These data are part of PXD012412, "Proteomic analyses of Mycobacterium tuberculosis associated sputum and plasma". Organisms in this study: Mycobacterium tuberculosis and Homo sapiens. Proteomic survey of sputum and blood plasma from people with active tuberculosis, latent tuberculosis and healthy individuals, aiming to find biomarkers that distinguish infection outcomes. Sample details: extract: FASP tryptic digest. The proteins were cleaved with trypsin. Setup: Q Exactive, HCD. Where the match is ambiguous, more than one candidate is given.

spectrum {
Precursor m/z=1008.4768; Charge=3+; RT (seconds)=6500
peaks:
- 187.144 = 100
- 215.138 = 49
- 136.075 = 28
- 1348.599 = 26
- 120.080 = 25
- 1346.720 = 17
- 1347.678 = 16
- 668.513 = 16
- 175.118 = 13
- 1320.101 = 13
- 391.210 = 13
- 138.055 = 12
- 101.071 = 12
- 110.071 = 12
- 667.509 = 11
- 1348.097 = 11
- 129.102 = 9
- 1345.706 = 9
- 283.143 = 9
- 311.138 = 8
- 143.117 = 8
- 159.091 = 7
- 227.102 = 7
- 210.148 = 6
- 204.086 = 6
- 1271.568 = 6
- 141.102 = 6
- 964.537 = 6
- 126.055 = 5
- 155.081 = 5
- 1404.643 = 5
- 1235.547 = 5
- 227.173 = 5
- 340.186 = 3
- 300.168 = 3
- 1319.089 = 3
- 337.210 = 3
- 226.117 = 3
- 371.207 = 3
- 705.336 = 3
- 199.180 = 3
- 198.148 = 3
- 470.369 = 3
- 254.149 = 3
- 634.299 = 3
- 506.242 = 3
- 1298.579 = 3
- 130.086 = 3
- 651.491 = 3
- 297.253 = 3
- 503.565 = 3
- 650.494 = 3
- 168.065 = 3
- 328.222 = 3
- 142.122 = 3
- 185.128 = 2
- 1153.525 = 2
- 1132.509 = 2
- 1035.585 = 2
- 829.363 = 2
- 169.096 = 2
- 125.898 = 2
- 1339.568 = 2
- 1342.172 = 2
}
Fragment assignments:
  175.118 y1
  391.210 y3
  506.242 y4
  634.299 y5
  705.336 y6
  1271.568 y24(2+)
  1320.101 y25(2+)
  1348.599 y26(2+)
  215.138 b2
  328.222 b3
  1153.525 y22-18(2+)
  187.144 a2
  141.102 int. PA-28
  155.081 int. GP
  169.096 int. PA
  185.128 int. AL
  199.180 int. LL-28
  226.117 int. GPA
  227.173 int. LL
  101.071 Q immonium
  110.071 H immonium
  120.080 F immonium
  136.075 Y immonium
Proposed peptides:
1) TLLGPAFAECHALVDSTAYLAACAQDLCR, 0.90
Modifications: none
Chemical formula: C131H207N35O41S3
Mass error: -8.8 ppm
Intensity explained: 59%
Bond coverage: 9 of 28
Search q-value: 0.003
Protein's organism: Homo sapiens
Neutral mass: 3022.409 Da
Order not shown by the fragments: T1-L2, A6-C23, L27-C28